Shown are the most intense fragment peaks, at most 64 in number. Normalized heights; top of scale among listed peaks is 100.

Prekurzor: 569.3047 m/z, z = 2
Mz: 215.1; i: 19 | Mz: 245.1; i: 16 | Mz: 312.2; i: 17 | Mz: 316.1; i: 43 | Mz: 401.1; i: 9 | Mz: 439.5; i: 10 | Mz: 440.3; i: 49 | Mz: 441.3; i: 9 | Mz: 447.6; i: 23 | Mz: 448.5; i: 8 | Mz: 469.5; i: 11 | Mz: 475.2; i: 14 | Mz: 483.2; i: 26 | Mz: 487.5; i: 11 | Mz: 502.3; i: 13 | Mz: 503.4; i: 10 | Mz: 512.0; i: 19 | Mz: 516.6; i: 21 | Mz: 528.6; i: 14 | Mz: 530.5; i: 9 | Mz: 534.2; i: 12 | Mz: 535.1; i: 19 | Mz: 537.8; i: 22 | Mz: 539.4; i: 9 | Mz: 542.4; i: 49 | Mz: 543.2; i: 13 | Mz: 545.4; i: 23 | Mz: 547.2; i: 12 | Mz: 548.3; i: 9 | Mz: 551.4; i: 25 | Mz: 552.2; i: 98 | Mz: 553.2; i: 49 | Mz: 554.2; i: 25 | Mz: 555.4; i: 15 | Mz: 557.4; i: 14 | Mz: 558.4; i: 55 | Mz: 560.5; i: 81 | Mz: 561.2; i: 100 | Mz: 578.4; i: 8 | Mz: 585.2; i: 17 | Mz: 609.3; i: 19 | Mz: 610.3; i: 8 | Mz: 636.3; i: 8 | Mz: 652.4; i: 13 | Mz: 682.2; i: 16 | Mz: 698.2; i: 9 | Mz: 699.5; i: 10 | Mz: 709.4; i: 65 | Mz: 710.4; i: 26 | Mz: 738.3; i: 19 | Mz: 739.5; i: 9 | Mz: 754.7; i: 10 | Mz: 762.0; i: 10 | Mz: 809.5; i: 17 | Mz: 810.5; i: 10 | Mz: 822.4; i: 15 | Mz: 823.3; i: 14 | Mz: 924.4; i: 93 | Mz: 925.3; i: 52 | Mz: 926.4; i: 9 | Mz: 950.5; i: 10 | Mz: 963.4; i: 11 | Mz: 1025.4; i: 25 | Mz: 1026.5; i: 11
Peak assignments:
312.2 y(2)
440.3 y(4)
652.4 y(6)
709.4 y(7)
822.4 y(8)
512.0 y(10) 2+
245.1 b(2)
316.1 b(3)
585.2 b(6)
698.2 b(7)
963.4 b(10)
401.1 a(4)
560.5 prec-H2O 2+
561.2 prec-NH3 2+
441.3 y(4) isotope
710.4 y(7) isotope
Possible identities:
* DEALGVLGAHR (99%)
Explained intensity: 33%
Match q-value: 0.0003
Source protein: Enoyl reductase (ER) domain-containing protein (KP509_04G087300, A0A8T2V240)
Position in protein: 222-232
Observed mass: 1136.595 Da
Order taken from the database: G8-A9

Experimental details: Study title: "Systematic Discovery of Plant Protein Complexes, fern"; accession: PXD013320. Species sampled: Ceratopteris richardii. Peptides were generated by digestion with trypsin. Instrument used: Orbitrap Fusion. Fragments were measured at unit resolution, so match them within 0.5 m/z.